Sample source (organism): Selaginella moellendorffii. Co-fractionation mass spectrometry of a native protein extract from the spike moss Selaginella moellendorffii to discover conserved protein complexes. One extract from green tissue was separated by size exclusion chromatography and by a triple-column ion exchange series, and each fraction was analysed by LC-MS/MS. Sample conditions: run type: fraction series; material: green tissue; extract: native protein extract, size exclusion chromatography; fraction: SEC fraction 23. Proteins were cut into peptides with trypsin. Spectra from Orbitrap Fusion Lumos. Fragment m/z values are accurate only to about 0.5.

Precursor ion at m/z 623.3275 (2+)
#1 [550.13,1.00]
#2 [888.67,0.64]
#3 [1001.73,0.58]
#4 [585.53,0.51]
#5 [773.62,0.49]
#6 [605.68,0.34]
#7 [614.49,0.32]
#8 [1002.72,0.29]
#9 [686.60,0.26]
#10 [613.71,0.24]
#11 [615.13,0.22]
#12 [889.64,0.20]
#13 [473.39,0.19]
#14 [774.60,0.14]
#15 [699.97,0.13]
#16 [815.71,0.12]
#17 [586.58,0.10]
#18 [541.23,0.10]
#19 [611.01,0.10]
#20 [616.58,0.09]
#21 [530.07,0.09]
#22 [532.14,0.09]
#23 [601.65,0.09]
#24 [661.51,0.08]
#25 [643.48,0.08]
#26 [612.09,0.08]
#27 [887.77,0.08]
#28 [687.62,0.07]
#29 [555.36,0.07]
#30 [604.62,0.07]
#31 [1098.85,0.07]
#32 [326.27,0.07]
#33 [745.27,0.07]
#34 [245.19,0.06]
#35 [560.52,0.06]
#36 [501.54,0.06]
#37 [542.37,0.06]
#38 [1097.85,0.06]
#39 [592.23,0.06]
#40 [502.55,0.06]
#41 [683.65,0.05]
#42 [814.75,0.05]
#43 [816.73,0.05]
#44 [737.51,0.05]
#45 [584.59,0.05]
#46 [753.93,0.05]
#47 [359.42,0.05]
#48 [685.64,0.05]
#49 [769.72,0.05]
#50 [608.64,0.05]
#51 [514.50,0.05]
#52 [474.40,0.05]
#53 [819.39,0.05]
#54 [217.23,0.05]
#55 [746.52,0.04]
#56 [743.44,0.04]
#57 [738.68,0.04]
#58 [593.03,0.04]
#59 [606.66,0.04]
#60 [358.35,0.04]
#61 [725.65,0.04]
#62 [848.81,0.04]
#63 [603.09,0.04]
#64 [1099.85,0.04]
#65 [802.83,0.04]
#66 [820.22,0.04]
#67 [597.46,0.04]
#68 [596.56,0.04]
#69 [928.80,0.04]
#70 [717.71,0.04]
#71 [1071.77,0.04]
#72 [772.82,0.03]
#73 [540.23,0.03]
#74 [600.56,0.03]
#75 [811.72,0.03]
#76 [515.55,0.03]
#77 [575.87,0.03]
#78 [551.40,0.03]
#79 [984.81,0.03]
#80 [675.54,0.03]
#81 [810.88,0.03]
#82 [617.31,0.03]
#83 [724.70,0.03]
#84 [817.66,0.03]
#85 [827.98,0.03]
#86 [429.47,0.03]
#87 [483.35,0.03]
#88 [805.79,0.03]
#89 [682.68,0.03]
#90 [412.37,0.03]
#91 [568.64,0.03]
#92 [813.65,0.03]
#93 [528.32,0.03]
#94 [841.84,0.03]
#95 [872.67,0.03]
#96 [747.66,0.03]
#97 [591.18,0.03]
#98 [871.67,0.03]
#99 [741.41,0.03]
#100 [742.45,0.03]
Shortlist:
1. FPLDSTPEAIR: very strong, 99%
Modified residues: none | Bond coverage: 8 of 10 | Precursor neutral mass: 1244.640 Da | Order taken from the database: P7-E8, A9-I10
Peak assignments: 217.23 a2, 358.35 b3, 359.42 y3, 473.39 b4, 474.40 b4 isotope, 550.13 y10++, 560.52 b5, 585.53 y5, 586.58 y5 isotope, 614.49 prec-H2O++, 643.48 b6-H2O, 661.51 b6, 686.60 y6, 687.62 y6 isotope, 773.62 y7, 774.60 y7 isotope, 888.67 y8, 889.64 y8 isotope, 1001.73 y9, 1002.72 y9 isotope, 1071.77 b10, 1098.85 y10, 1099.85 y10 isotope